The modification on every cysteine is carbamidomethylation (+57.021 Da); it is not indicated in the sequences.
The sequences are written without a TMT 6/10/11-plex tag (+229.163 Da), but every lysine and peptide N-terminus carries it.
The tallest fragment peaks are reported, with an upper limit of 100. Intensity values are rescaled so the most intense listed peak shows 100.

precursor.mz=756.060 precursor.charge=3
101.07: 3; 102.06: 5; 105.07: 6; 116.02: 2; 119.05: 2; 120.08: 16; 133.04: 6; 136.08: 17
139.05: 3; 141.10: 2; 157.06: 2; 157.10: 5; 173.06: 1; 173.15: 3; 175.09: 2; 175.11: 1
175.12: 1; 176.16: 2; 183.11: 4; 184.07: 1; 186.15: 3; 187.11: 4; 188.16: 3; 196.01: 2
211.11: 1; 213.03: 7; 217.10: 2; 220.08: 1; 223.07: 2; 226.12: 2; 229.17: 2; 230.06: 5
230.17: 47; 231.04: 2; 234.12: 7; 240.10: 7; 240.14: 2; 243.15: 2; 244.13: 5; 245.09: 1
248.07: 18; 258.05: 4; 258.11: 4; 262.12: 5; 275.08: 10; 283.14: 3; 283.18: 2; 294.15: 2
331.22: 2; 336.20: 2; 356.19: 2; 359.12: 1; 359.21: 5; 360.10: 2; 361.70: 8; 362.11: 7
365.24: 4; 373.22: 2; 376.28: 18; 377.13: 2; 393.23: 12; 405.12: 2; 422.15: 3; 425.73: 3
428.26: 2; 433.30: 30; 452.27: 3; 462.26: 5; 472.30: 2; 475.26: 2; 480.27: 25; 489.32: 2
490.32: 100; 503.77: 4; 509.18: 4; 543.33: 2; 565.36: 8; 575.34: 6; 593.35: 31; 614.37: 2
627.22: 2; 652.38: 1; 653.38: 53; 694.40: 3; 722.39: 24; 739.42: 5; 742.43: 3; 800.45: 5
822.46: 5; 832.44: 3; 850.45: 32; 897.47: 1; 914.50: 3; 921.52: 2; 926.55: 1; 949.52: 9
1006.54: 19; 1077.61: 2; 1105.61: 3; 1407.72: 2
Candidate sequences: {"YSIEQVGVSCNFYGGK": 0.99}
PTMs: only the fixed ones
Elemental formula: C96[13C]8H158N22[15N]2O30S
Calculated mass: 2265.1505 Da
Backbone bonds with an ion: 14 of 15
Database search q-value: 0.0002
From protein: Photosystem II CP47 reaction center protein (psbB, Q4G3C5)
Protein's organism: Emiliania huxleyi
Residues whose order the peaks leave open: S9-C10
Explained peaks: 101.07 (immonium Q); 102.06 (immonium E); 120.08 (immonium F); 133.04 (immonium C(cam)); 136.08 (immonium Y); 157.10 (VG internal); 187.11 (VS internal); 220.08 (SC-CO internal); 226.12 (GVS-H2O internal); 230.06 (SC-H2O internal); 230.17 (whole tag); 234.12 (NF-CO internal); 240.10 (EQ-H2O internal); 244.13 (GVS internal); 248.07 (SC internal); 258.11 (EQ internal); 262.12 (NF internal); 275.08 (CN internal); 362.11 (SCN internal); 365.24 (a1); 376.28 (y1); 393.23 (b1); 422.15 (CNF internal); 433.30 (y2); 452.27 (a2); 462.26 (b2-H2O); 480.27 (b2); 490.32 (y3); 509.18 (SCNF internal); 565.36 (a3); 575.34 (b3-H2O); 593.35 (b3); 653.38 (y4); 694.40 (a4); 722.39 (b4); 800.45 (y5); 822.46 (a5); 832.44 (b5-H2O); 850.45 (b5); 897.47 (y6-NH3); 914.50 (y6); 921.52 (a6); 949.52 (b6); 1006.54 (b7); 1077.61 (a8); 1105.61 (b8)

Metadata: Species of origin: Emiliania huxleyi. Cleaved with trypsin. Mass spectrometer: Q Exactive HF. Fragmentation method: HCD.